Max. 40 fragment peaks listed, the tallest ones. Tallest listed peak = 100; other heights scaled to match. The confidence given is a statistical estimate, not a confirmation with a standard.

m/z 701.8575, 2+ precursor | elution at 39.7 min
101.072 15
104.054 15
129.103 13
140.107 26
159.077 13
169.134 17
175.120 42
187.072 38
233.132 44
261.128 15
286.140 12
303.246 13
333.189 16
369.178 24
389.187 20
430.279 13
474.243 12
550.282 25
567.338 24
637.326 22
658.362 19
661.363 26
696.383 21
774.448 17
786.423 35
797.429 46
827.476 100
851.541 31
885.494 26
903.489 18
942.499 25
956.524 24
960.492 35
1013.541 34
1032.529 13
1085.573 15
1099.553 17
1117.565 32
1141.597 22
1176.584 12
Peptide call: VSMEAVQK(prop)NQGR, 90%
Explained intensity: 21%
Cleavages seen: 7 of 11
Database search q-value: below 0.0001
Protein match: Quinone oxidoreductase-like protein 1 (CRYZL1, O95825)
Species: Homo sapiens
Peak annotations:
- 101.072: imm Q
- 104.054: imm M
- 175.120: y1
- 474.243: y4
- 658.362: y5
- 786.423: y6
- 885.494: y7
- 956.524: y8
- 1085.573: y9

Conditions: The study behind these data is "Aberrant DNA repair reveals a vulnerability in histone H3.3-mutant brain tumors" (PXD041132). Sample from Homo sapiens. Recorded for this sample: strain: U2OS; material: cells (histone gel bands from total extract). Proteins were subjected to digestion with trypsin. For these measurements the instrument was Q Exactive HF and fragmentation was done by HCD.